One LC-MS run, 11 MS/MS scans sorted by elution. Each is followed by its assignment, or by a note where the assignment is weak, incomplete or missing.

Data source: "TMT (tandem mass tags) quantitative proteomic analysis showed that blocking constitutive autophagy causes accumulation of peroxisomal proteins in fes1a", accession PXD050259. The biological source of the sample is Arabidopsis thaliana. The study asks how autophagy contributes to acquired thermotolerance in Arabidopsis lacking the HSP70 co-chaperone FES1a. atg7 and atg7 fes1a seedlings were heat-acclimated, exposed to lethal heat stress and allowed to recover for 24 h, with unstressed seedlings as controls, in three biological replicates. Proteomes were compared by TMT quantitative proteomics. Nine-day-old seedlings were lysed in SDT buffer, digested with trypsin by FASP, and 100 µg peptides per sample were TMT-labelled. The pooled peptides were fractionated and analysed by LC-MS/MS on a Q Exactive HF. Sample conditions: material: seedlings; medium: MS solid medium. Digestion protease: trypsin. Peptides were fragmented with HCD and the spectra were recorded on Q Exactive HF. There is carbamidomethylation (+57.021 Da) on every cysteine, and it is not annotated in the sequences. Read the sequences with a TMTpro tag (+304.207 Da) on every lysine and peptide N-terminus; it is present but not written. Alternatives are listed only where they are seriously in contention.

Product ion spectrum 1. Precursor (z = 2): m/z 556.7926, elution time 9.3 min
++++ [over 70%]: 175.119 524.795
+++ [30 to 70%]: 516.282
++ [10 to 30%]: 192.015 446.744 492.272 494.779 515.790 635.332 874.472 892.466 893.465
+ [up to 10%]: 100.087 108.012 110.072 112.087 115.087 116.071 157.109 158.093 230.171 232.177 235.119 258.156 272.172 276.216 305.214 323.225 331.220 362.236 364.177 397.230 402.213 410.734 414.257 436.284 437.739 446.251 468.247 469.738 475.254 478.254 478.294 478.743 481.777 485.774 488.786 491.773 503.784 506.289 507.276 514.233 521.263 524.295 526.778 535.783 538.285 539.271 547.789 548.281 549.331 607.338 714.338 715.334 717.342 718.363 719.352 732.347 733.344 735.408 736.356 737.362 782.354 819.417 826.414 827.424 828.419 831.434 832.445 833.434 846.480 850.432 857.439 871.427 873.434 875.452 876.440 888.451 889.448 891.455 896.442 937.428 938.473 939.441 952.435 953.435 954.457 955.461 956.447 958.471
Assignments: 112.087 = imm R-17; 157.109 = y1-18; 158.093 = y1-17; 175.119 = y1; 305.214 = cleaved tag; 331.220 = y2; 362.236 = b1; 414.257 = y3-64; 469.738 = b6^2+; 478.254 = y3; 478.294 = a3; 506.289 = b3; 524.795 = precursor-64^2+; 547.789 = precursor-18^2+; 548.281 = precursor-17^2+; 607.338 = a4; 635.332 = b4; 733.344 = y6-18; 874.472 = b6-64; 938.473 = b6
Possible peptides: {"GGSEM[Oxidation]RR": "about even, 60%", "other": "about even, 40%"}

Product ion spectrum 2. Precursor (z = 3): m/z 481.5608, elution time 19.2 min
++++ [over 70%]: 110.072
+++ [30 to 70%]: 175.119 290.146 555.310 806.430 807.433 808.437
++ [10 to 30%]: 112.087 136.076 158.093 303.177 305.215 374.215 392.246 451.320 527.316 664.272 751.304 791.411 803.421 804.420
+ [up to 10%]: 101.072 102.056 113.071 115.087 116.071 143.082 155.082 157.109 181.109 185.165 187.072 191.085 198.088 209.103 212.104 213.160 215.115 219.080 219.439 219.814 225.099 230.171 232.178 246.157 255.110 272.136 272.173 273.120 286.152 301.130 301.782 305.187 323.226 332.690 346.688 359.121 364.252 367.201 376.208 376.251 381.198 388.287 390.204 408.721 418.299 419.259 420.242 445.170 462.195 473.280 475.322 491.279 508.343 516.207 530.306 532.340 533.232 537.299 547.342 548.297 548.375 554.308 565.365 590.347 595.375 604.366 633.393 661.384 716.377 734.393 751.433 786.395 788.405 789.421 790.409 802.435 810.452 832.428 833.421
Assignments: 110.072 = imm H; 112.087 = imm R-17; 136.076 = imm Y; 157.109 = y1-18; 158.093 = y1-17; 175.119 = y1; 191.085 = int(SM-28); 219.080 = int(SM); 225.099 = int(HS); 272.136 = y2-18; 273.120 = y2-17; 290.146 = y2; 301.130 = int(YH); 305.215 = cleaved tag; 346.688 = b3^2+; 359.121 = int(AGDD); 364.252 = a1; 381.198 = b4-18^2+; 390.204 = b4^2+; 392.246 = b1; 445.170 = y4-17; 462.195 = y4; 516.207 = y5-17; 527.316 = a2; 533.232 = y5; 537.299 = b2-18; 555.310 = b2; 664.272 = y6; 751.304 = y7
Possible peptides: {"SYHSMAGDDR": "almost certain, 99%"}
Matched intensity: 46%; Order not fixed by the main ion series: G7-D8

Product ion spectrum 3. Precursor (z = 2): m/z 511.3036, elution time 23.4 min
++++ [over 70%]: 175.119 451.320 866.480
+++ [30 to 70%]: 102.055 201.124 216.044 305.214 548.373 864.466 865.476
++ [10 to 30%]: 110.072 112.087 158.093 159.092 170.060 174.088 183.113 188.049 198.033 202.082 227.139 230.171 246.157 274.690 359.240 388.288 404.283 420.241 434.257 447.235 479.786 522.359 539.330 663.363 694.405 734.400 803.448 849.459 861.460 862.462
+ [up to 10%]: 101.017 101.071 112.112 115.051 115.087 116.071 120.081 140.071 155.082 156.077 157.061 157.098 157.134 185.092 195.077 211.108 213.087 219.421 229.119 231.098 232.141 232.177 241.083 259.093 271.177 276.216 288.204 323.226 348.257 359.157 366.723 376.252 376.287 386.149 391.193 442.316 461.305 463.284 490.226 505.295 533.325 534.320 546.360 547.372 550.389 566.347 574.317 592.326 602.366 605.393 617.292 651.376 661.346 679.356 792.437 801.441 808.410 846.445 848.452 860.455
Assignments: 102.055 = imm E; 112.087 = imm R-17; 158.093 = y1-17; 175.119 = y1; 271.177 = y2-17; 288.204 = y2; 305.214 = cleaved tag; 348.257 = a1; 359.240 = y3; 376.252 = b1; 463.284 = b2; 534.320 = b3; 663.363 = b4; 734.400 = b5
Possible peptides: {"ASAEAIR": "more likely than not, 80%", "other": "less likely, 20%"}

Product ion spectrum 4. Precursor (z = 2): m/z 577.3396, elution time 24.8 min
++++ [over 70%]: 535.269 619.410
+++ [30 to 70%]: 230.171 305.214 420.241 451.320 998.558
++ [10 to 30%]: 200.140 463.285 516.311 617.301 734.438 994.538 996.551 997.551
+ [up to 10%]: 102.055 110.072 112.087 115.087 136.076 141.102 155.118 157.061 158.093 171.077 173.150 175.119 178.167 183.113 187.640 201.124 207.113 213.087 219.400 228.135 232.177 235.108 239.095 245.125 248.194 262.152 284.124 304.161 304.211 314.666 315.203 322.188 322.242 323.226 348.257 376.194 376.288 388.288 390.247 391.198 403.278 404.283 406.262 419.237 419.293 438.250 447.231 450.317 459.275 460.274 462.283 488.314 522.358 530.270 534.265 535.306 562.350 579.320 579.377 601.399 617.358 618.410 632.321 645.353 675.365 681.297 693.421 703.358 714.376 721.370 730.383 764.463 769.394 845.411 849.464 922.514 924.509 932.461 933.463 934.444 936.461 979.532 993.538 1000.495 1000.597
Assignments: no ion series assigned
Possible peptides: not identified

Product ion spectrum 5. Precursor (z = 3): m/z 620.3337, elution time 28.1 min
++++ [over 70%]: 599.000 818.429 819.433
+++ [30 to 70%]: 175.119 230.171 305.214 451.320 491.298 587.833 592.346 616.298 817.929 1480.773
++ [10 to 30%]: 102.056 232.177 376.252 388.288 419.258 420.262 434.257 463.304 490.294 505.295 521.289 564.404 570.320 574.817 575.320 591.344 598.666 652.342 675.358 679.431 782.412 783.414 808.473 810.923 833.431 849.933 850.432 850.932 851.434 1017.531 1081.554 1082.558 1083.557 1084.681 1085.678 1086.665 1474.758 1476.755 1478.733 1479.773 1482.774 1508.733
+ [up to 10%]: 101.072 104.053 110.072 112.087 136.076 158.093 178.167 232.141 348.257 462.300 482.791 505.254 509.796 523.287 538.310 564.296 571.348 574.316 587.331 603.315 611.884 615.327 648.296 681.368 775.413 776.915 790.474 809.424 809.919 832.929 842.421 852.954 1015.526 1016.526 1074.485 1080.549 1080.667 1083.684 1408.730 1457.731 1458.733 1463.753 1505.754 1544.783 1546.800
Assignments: 102.056 = imm E; 104.053 = imm M; 112.087 = imm R-17; 305.214 = cleaved tag; 434.257 = b1; 451.320 = y1; 482.791 = y5^2+; 505.295 = b2; 538.310 = y6-18^2+; 564.404 = y2; 591.344 = a3; 599.000 = precursor-64^3+; 648.296 = b8^2+; 679.431 = y3; 808.473 = y4
Possible peptides: {"EANM[Oxidation]EREDIK": "highly likely, 90%"}
Matched intensity: 20%; Order not fixed by the main ion series: N3-E5

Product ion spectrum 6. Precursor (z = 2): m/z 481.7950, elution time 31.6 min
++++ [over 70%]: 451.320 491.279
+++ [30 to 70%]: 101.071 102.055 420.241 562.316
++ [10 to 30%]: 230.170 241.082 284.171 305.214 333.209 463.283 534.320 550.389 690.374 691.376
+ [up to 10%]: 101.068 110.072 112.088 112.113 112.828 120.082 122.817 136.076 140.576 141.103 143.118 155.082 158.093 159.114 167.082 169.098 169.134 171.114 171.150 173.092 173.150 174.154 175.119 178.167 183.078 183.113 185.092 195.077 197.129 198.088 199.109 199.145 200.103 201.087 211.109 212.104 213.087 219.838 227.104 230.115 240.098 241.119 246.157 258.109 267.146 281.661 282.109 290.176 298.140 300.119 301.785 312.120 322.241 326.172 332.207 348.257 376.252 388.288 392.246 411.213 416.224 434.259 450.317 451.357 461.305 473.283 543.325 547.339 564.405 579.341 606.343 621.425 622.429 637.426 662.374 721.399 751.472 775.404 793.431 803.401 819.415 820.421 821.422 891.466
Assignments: no ion series assigned
Possible peptides: not identified

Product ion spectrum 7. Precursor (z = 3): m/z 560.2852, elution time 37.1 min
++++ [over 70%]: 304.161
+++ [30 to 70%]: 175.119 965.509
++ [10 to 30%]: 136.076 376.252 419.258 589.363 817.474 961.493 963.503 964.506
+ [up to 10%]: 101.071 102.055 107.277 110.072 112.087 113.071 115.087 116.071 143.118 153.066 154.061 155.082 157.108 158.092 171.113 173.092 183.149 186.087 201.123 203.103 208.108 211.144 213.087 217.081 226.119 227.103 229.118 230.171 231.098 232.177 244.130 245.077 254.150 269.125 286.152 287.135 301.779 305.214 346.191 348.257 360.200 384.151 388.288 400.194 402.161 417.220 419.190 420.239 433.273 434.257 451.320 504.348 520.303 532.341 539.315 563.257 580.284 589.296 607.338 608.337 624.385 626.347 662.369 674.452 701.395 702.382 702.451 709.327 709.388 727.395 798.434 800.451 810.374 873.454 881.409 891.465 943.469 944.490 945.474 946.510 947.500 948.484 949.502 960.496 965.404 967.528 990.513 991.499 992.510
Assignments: 101.071 = imm Q; 102.055 = imm E; 112.087 = imm R-17; 136.076 = imm Y; 157.108 = y1-18; 158.092 = y1-17; 175.119 = y1; 226.119 = int(TAA-18); 244.130 = int(TAA); 286.152 = y2-17; 305.214 = cleaved tag; 348.257 = a1; 360.200 = y3; 376.252 = b1; 400.194 = y4-17; 417.220 = y4; 539.315 = b2; 563.257 = y5-17; 580.284 = y5; 608.337 = b3-18; 626.347 = b3; 709.327 = y6; 709.388 = b4-18; 727.395 = b4; 798.434 = b5; 810.374 = y7; 881.409 = y8
Possible peptides: {"AYSTAATEYGGQR": "almost certain, 99%"}
Matched intensity: 27%; From protein: (thale cress) hypothetical protein (At5g07330, A0A178USL7); Order not fixed by the main ion series: G11-Q12
Looks chimeric with: NIGIDER [z=2] - 304.161 = y2; 419.190 = y3; 532.341 = b2; 589.296 = y5; 589.363 = b3; 702.382 = y6; 702.451 = b4; 817.474 = b5

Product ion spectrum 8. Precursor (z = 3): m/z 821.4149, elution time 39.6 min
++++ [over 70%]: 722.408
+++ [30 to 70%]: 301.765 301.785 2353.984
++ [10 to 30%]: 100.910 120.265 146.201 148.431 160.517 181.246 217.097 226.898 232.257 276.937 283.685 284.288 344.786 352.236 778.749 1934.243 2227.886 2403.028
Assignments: no ion series assigned
Possible peptides: no peptide assigned

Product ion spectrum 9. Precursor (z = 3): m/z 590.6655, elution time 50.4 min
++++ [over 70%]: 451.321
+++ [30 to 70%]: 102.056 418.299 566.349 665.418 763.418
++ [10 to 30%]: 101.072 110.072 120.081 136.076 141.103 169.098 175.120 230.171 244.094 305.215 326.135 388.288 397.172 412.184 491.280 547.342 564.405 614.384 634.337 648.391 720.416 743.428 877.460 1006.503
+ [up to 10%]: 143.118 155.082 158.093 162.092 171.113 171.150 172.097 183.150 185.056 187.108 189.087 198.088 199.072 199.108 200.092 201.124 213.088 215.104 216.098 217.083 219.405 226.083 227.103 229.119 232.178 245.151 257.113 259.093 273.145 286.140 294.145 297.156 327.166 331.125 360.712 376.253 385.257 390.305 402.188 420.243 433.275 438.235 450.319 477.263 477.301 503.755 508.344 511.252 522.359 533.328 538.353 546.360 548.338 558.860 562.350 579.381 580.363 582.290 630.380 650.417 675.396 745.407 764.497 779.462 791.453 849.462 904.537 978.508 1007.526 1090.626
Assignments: 102.056 = imm E; 305.215 = cleaved tag; 331.125 = int(TDN); 390.305 = a1; 418.299 = b1; 451.321 = y1; 547.342 = b2; 548.338 = y2-18; 566.349 = y2; 630.380 = b3-18; 648.391 = b3; 665.418 = y3; 745.407 = b4-18; 763.418 = b4; 849.462 = a5; 877.460 = b5; 978.508 = a6; 1006.503 = b6
Possible peptides: {"IETDNEVVDK": "almost certain, 99%"}
Matched intensity: 41%; Order not fixed by the main ion series: none

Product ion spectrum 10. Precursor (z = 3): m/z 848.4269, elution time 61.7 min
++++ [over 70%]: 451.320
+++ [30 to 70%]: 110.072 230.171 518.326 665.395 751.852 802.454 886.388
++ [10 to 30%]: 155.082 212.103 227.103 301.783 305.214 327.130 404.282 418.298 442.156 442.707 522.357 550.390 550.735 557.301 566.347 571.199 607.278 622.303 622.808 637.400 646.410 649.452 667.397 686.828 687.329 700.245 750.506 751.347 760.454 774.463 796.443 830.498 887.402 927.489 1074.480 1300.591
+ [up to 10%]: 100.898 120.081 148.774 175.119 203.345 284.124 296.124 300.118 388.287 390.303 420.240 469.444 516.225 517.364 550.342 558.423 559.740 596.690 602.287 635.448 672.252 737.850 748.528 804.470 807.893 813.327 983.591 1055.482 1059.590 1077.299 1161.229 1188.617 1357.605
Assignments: 110.072 = imm H; 120.081 = imm F; 305.214 = cleaved tag; 420.240 = b1; 442.707 = b5^2+; 451.320 = y1; 516.225 = b6^2+; 550.390 = y2; 550.735 = b7-18^2+; 557.301 = b2; 559.740 = b7^2+; 607.278 = b8-18^2+; 649.452 = y3; 750.506 = y4
Possible peptides: {"DHPDDM[Oxidation]SLAGDGFDTVVK": "highly likely, 90%"}
Matched intensity: 25%; From protein: Peroxidase 45 (PER45, Q96522); Order not fixed by the main ion series: P3-D5, L8-D14

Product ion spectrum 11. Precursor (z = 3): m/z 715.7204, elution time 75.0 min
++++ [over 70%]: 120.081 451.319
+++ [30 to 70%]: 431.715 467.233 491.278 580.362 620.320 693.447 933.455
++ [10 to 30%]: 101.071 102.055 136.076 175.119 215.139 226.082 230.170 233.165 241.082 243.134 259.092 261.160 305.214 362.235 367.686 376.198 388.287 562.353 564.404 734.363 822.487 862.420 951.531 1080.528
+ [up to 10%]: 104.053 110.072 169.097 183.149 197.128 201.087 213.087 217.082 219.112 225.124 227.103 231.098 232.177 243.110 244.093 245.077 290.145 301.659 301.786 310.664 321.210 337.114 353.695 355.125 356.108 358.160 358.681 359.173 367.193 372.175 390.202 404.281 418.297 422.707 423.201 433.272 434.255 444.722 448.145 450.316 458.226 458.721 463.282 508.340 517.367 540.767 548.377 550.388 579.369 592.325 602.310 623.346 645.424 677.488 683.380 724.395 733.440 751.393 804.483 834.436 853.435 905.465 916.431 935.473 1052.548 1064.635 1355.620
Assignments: 101.071 = imm Q; 102.055 = imm E; 120.081 = imm F; 215.139 = int(LE-28); 219.112 = int(AF); 225.124 = int(LE-18); 226.082 = int(EN-18); 231.098 = int(EE-28); 233.165 = int(FL-28); 241.082 = int(EE-18); 243.110 = int(NQ); 243.134 = int(LE); 244.093 = int(EN); 259.092 = int(EE); 261.160 = int(FL); 305.214 = cleaved tag; 362.235 = b1; 372.175 = int(LEE); 390.202 = int(FLE); 451.319 = y1; 463.282 = a2; 491.278 = b2; 562.353 = y2-18; 580.362 = y2; 592.325 = a3; 602.310 = b3-18; 620.320 = b3; 693.447 = y3; 734.363 = b4; 804.483 = y4-18; 822.487 = y4; 862.420 = b5; 905.465 = a6; 916.431 = b6-17; 933.455 = b6; 951.531 = y5; 1080.528 = b7
Possible peptides: {"GEENQAFLEELEK as its M+1 isotope": "highly likely, 90%"}
Matched intensity: 59%; Order not fixed by the main ion series: none